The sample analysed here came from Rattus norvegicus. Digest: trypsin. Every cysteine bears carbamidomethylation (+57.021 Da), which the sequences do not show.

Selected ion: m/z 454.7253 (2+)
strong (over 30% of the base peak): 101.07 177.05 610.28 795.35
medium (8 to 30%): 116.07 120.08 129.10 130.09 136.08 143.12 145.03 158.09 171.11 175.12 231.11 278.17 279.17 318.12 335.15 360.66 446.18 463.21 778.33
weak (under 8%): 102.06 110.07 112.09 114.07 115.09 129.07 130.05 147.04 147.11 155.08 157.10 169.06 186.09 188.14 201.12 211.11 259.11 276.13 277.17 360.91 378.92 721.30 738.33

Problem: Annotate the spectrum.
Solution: 175.12: y_1 | 335.15: y_2 | 463.21: y_3 | 610.28: y_4 | 738.33: y_5 | 795.35: y_6 | 171.11: b_2 | 158.09: y_1-NH3 | 318.12: y_2-NH3 | 446.18: y_3-NH3 | 721.30: y_5-NH3 | 778.33: y_6-NH3 | 143.12: a_2 | 101.07: imm. Q | 112.09: imm. R-NH3 | 120.08: imm. F

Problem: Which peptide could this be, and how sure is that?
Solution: LGQFQCR
Match confidence: 99%